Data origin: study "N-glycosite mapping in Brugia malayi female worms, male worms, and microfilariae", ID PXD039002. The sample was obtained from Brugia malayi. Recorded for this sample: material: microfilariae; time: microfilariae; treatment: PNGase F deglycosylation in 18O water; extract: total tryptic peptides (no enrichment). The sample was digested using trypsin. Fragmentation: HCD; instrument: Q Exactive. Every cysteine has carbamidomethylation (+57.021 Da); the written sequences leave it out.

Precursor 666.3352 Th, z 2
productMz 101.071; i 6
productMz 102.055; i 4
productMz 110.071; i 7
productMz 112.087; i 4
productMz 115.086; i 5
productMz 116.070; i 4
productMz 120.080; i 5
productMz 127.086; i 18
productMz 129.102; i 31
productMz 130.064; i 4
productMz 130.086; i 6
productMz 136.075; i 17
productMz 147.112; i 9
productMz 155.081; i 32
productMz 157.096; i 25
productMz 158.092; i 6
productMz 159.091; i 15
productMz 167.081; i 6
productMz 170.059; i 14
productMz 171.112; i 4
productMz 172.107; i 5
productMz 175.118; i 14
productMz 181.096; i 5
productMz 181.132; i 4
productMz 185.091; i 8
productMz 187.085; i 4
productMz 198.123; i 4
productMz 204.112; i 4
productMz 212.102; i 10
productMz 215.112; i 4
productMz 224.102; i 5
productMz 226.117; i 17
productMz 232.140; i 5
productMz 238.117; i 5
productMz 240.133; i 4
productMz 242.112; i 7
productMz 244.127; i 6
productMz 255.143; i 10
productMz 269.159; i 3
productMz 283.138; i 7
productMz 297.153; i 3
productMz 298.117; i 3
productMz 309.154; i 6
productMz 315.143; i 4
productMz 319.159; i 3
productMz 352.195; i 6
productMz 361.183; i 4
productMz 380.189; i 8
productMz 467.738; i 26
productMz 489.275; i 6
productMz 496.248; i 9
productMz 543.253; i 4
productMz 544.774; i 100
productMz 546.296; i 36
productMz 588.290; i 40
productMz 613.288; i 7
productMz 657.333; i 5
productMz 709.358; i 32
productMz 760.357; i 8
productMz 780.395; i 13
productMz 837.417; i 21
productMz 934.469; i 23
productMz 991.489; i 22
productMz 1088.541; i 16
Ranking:
#1 GVSPGPGAYGGSIGR | probable
Modified residues: none
Monoisotopic mass: 1330.6630 Da
Share of listed intensity explained: 78%
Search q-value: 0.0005
Protein match: BMA-UNC-112 (bma-unc-112, A0A0K0J7L2)
Taxon: Brugia malayi
Order taken from the database: G1-V2, G11-I13
Peaks accounted for: {"y1": 175.118, "y2": 232.140, "y5": 489.275, "y6": 546.296, "y7": 709.358, "y8": 780.395, "y9": 837.417, "y10": 934.469, "y10 2+": 467.738, "y11": 991.489, "y11 2+": 496.248, "y12": 1088.541, "y12 2+": 544.774, "y13 2+": 588.290, "b2": 157.096, "b3": 244.127, "y1-NH3": 158.092, "y2-NH3": 215.112, "b3-H2O": 226.117, "b5-H2O": 380.189, "a2": 129.102, "precursor-H2O 2+": 657.333, "internal-PG-CO": 127.086, "internal-PG": 155.081, "internal-SP-H2O": 167.081, "internal-IG": 171.112, "internal-SP": 185.091, "internal-GPG": 212.102, "internal-SPG-H2O": 224.102, "internal-SPG": 242.112, "internal-GPGA": 283.138, "internal-PGPG": 309.154, "internal-PGPGAY": 543.253, "imm R-NH3": 112.087, "imm Y": 136.075}